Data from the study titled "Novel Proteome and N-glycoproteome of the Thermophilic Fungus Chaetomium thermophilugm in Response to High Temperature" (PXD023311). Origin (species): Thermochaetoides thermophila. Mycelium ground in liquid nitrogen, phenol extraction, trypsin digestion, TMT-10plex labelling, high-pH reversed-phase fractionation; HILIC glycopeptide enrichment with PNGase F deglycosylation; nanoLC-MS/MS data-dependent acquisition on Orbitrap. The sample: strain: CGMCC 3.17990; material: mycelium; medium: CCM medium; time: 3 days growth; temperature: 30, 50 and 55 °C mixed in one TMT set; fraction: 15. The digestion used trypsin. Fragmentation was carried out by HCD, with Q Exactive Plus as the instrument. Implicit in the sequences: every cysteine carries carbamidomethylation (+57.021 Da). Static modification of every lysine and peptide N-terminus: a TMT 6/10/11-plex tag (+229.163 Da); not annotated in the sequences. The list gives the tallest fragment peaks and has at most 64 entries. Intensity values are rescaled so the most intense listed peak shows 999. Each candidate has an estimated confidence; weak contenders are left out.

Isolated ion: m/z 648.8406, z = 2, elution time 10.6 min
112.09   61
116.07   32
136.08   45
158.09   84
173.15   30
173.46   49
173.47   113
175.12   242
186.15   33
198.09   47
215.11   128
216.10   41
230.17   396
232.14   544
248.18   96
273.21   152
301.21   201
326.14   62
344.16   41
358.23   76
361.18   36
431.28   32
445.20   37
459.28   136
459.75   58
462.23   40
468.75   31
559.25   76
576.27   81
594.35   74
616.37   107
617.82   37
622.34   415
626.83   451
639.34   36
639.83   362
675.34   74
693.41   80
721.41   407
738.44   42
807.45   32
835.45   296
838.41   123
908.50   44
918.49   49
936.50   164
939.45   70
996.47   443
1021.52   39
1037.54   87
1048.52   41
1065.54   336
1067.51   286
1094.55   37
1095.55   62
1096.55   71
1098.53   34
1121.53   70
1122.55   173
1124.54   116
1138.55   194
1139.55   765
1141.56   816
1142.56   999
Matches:
#1 AGTYVNTEGR, 99%
Calculated monoisotopic mass: 1295.6673 Da
Intensity explained: 54%
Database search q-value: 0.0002
Neutral mass: 1295.667 Da
Stretches of unproven order: none
Peak labels: immonium R-NH3 (112.09), immonium Y (136.08), y1-NH3 (158.09), y1 (175.12), int. NT-H2O (198.09), y2-NH3 (215.11), int. NT (216.10), cleaved tag (230.17), y2 (232.14), a1 (273.21), b1 (301.21), y3-NH3 (344.16), b2 (358.23), y3 (361.18), a3 (431.28), y4-NH3 (445.20), b3 (459.28), y4 (462.23), y5-NH3 (559.25), y5 (576.27), a4 (594.35), b4 (622.34), p-H2O++ (639.83), y6 (675.34), a5 (693.41), b5 (721.41), a6 (807.45), b6 (835.45), y7 (838.41), a7 (908.50), b7-H2O (918.49), b7 (936.50), y8 (939.45), y9 (996.47), a8 (1037.54), b8-NH3 (1048.52), b8 (1065.54)